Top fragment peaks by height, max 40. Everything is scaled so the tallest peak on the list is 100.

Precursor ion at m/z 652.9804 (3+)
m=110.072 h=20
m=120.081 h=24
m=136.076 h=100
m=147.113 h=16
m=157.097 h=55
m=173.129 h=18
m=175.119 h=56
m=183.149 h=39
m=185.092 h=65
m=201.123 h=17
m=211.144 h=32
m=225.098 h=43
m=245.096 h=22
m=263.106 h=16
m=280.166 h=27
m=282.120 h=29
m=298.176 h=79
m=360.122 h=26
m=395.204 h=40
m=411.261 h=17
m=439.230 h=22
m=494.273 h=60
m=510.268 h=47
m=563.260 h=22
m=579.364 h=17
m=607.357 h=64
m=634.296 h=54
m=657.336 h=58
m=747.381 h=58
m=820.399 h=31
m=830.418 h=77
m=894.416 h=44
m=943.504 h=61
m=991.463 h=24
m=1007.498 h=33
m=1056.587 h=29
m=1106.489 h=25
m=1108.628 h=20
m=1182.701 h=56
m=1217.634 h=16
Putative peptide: SHGLVLPM[Oxidation]DGNYFAYTR
Match confidence: very high
Mods: oxidation on M8
Calculated monoisotopic mass: 1955.9200 Da
Intensity explained: 50%
Backbone bonds with an ion: 12 of 16
Source protein: Aldehyde dehydrogenase, mitochondrial (LOC118273932, A0A2H1VQY3)
Taxon: Spodoptera frugiperda
Stretches of unproven order: S1-H2, P7-M8, G10-N11, Y15-T16
Assignments:
175.12,y1
439.23,y3
510.27,y4
657.34,y5
820.40,y6
991.46,y8
1106.49,y9
225.10,b2
282.12,b3
395.20,b4
494.27,b5
607.36,b6
579.36,a6
183.15,LP-CO internal
211.14,LP internal
245.10,PM[Oxidation] internal
360.12,PM[Oxidation]D internal
110.07,imm. H
120.08,imm. F
136.08,imm. Y

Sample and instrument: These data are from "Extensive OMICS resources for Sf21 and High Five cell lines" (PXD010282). Species listed for the study: Spodoptera frugiperda and Trichoplusia ni. The sample: strain: Sf21; material: cells; extract: tryptic peptides, high pH reversed-phase prefractionated; method: MaxQuant Andromeda peak list, HCD FTMS. Digestion of the proteins employed trypsin. Fragment m/z values are singly charged equivalents where a charge could be assigned, and as recorded otherwise.